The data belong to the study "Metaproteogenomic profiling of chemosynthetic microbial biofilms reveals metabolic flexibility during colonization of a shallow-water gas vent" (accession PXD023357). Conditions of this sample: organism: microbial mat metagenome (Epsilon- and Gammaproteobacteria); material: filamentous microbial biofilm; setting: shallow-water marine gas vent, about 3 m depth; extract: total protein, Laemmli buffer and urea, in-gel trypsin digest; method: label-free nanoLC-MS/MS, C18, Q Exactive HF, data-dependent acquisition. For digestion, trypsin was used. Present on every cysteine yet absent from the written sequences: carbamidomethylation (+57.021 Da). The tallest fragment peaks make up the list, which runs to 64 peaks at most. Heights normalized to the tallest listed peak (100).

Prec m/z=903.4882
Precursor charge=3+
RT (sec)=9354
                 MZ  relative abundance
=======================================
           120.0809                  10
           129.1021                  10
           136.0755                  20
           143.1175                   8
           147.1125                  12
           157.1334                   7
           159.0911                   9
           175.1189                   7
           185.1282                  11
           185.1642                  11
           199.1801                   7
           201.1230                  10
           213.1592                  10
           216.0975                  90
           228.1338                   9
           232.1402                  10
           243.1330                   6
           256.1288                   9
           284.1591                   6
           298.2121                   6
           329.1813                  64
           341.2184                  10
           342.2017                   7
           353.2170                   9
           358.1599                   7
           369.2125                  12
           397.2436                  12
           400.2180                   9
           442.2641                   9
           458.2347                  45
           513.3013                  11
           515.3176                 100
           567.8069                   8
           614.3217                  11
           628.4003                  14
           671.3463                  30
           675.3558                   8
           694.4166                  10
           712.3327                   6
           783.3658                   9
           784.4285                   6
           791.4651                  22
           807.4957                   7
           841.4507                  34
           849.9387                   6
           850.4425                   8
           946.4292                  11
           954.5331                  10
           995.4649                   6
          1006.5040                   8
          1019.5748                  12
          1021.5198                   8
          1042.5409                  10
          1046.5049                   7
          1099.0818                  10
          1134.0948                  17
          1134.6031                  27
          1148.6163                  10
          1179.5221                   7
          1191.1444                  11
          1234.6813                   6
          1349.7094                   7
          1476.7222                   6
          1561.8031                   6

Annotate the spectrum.
  147.1125 y1
  515.3176 y5
  628.4003 y6
  791.4651 y7
  1019.5748 y9
  1148.6163 y10
  1561.8031 y14
  849.9387 y15(2+)
  1134.0948 y21(2+)
  216.0975 b2
  329.1813 b3
  442.2641 b4
  513.3013 b5
  129.1021 y1-18
  201.1230 y4-17(2+)
  157.1334 IA-28 internal
  185.1282 IA internal
  228.1338 NL internal
  243.1330 LE internal
  256.1288 PSA internal
  298.2121 LIA internal
  341.2184 NLI internal
  358.1599 LED internal
  369.2125 IPSA internal
  136.0755 imm Y
  850.4425 y15(2+) iso1
  1134.6031 y21(2+) iso1

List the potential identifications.
TNLIAIALEAHDANLEDIYIPSALK, 0.99

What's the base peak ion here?
Peak at m/z 515.3176, assigned y5: the last 5 residues (PSALK), charge 1+.